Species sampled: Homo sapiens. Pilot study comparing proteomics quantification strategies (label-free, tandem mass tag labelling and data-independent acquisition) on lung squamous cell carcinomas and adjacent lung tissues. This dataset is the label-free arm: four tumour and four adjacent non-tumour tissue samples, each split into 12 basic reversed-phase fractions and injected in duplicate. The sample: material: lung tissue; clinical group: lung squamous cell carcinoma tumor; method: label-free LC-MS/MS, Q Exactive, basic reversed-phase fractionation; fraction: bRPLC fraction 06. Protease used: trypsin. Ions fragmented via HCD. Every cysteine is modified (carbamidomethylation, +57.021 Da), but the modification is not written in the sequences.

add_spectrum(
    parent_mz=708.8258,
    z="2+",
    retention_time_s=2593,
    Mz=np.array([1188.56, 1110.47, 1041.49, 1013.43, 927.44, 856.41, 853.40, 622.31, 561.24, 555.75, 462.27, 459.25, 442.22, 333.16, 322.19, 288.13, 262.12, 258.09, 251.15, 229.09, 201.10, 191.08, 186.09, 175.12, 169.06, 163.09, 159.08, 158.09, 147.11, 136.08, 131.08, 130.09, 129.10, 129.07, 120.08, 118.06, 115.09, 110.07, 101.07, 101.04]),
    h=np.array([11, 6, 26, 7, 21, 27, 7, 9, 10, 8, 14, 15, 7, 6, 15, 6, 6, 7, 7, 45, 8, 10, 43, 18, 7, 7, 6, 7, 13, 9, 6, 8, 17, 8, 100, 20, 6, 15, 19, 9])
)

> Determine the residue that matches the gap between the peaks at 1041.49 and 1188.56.
gap=147.07; residue=phenylalanine (F); residue mass=147.07

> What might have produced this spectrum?
- (+43.01)-GQFNAFSYHFR [confident, 99%]

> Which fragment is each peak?
120.08	F immonium
229.09	b2+
186.09	int(NA)
856.41	y6+
1041.49	y8+
927.44	y7+
101.07	Q immonium
175.12	y1+
110.07	H immonium
459.25	y3+
322.19	y2+
1188.56	y9+
561.24	b5+
136.08	Y immonium
622.31	y4+
101.04	b1+
201.10	a2+
158.09	y1-NH3+
442.22	y3-NH3+
262.12	int(FN)
333.16	int(FNA)

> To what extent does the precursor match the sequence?
By calculation the m/z is 708.8258, which means an error of 0.0 ppm.

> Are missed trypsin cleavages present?
The peptide contains none.